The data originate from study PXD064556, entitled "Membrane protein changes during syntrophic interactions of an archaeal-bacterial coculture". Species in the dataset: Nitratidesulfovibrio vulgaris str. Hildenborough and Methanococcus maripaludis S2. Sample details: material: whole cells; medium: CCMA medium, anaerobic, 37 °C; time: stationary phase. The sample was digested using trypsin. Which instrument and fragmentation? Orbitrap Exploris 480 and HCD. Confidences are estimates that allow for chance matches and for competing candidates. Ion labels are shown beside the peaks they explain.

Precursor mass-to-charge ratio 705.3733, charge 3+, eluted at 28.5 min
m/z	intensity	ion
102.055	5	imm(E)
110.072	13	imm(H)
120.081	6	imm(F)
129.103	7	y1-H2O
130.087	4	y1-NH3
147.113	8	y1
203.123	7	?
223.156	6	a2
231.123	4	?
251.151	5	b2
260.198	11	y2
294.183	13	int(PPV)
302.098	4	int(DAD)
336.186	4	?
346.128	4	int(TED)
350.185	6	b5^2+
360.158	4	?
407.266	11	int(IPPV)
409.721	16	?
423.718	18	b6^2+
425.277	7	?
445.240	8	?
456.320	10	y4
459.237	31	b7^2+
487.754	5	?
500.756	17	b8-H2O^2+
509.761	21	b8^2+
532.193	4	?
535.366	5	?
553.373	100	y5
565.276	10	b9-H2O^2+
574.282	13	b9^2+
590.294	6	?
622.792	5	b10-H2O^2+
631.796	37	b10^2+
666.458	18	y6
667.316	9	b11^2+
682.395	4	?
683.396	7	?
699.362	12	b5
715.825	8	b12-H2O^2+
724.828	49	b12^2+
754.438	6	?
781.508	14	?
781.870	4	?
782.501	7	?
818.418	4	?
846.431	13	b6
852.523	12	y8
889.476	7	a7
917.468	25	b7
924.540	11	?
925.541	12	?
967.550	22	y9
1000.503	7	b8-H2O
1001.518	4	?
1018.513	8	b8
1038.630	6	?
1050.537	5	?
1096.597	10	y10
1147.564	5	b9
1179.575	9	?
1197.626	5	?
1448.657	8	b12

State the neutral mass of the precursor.
The calculation (m/z − 1.00728) × 3 returns 2113.098 Da.

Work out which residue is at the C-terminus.
K = lysine.

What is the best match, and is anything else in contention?
HIREYFATEDADIPPVLK - high, 99%